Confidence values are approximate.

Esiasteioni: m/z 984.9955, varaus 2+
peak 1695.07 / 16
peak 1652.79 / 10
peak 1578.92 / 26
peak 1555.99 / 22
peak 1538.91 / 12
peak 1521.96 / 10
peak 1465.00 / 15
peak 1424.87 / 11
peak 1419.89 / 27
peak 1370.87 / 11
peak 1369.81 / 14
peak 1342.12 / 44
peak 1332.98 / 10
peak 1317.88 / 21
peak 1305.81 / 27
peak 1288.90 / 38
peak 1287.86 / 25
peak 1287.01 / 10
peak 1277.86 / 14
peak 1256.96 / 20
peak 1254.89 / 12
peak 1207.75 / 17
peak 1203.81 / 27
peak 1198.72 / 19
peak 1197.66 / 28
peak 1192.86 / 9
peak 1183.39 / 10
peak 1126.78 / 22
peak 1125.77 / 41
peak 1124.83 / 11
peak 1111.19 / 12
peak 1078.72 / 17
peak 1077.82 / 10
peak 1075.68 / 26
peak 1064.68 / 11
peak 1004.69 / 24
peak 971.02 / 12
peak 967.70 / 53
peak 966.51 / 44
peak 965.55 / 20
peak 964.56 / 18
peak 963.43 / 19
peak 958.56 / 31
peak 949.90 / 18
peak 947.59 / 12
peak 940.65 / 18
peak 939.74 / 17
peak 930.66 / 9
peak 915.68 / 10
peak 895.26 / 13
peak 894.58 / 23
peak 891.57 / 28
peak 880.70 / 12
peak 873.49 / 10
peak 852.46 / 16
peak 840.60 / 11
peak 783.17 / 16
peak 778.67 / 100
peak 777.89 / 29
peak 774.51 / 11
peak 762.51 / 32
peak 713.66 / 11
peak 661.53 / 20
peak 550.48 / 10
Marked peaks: 661.53 -> y7, 762.51 -> y8 +T, 891.57 -> y9 +E, 1004.69 -> y10 +L, 1075.68 -> y11 +A, 1203.81 -> y12 +Q, 1317.88 -> y13 +N, 1465.00 -> y14 +F, 1578.92 -> y15 +N, 894.58 -> b7, 965.55 -> b8 +A, 1078.72 -> b9 +L, 1207.75 -> b10 +E, 1521.96 -> b14, 1652.79 -> b15 +M, 947.59 -> b8-H2O
Likeliest peptide: (+57.02)-YGINFNQALETGGVMLGK
Match probability: 70%
Could also be: none found
Precursor neutral mass: 1967.976 Da

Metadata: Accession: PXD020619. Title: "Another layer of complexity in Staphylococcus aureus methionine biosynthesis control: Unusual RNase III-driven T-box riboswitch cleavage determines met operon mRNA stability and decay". Sample species: Staphylococcus aureus subsp. aureus str. Newman. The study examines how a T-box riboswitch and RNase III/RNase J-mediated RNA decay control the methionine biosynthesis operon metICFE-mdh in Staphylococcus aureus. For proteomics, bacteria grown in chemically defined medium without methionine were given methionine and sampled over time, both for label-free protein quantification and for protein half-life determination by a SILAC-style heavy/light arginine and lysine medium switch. The digesting enzyme was trypsin. MS2 fragmentation method: CID. Fragment tolerance: 0.5 m/z.